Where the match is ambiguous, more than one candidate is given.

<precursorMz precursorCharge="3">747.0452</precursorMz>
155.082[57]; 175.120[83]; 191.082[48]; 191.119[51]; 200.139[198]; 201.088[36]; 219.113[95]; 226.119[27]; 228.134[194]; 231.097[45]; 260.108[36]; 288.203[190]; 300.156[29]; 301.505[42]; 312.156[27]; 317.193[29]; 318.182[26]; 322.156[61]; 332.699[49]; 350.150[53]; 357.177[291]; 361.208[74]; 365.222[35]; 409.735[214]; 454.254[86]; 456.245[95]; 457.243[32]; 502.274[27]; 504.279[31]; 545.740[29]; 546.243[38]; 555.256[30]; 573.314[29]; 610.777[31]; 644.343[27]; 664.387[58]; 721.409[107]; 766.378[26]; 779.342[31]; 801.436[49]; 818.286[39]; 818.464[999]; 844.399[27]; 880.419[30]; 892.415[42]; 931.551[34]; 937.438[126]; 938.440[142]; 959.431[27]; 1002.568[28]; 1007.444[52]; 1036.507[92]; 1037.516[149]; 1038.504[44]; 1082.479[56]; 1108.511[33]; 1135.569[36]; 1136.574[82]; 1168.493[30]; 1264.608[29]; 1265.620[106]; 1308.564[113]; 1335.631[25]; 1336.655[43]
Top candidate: YWDKGELDTEAIPGPLHAAR, 99%
PTMs: none
Theoretical neutral mass: 2238.1069 Da
Error: +3.1 ppm
Bond coverage: 13 of 19
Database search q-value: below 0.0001
Measured neutral mass: 2238.114 Da
Interpreted peaks: 175.120 = y1 | 317.193 = y3 | 454.254 = y4 | 664.387 = y6 | 332.699 = y6 2+ | 721.409 = y7 | 361.208 = y7 2+ | 818.464 = y8 | 409.735 = y8 2+ | 931.551 = y9 | 1002.568 = y10 | 350.150 = b2 | 779.342 = b6 | 892.415 = b7 | 1007.444 = b8 | 1108.511 = b9 | 1308.564 = b11 | 219.113 = y4-NH3 2+ | 801.436 = y8-NH3 | 545.740 = b9-H2O 2+ | 546.243 = b9-NH3 2+ | 322.156 = a2 | 155.082 = internal PG | 201.088 = internal EA | 231.097 = internal TE | 300.156 = internal GEL | 365.222 = internal IPGP | 502.274 = internal PGPLH | 573.314 = internal PGPLHA

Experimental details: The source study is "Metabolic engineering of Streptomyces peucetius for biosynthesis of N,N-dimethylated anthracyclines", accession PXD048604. Taxon: Streptomyces peucetius subsp. caesius. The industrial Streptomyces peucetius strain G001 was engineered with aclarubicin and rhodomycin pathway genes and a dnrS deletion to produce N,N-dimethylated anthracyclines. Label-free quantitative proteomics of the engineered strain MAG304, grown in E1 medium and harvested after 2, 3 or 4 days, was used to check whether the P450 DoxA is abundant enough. Enzyme used for proteolysis: trypsin. The mass spectrometer used was Q Exactive HF, with HCD as the fragmentation method.